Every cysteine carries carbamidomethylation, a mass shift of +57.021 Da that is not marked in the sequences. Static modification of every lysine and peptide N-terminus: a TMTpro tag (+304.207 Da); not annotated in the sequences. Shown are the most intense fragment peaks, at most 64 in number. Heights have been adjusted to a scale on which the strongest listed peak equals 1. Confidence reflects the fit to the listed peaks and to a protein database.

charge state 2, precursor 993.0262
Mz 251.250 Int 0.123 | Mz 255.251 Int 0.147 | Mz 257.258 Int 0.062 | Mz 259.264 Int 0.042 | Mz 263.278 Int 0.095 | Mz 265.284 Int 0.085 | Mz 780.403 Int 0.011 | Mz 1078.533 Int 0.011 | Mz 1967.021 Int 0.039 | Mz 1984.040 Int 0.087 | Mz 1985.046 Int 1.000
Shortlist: {"ATSSEPSNPASSNK": "60%"}
Precursor neutral mass: 1984.038 Da
Annotation: 1985.046 (p) | 780.403 (b5) | 1078.533 (b8)

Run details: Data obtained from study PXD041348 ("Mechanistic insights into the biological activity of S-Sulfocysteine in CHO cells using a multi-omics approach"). Species of origin: Cricetulus griseus. Sample details: run type: fraction series; strain: CHO-K1 GS; material: cells; extract: tryptic peptides, high pH reversed-phase fraction; fraction: fraction 2. For digestion, trypsin was used. Spectra from timsTOF Pro.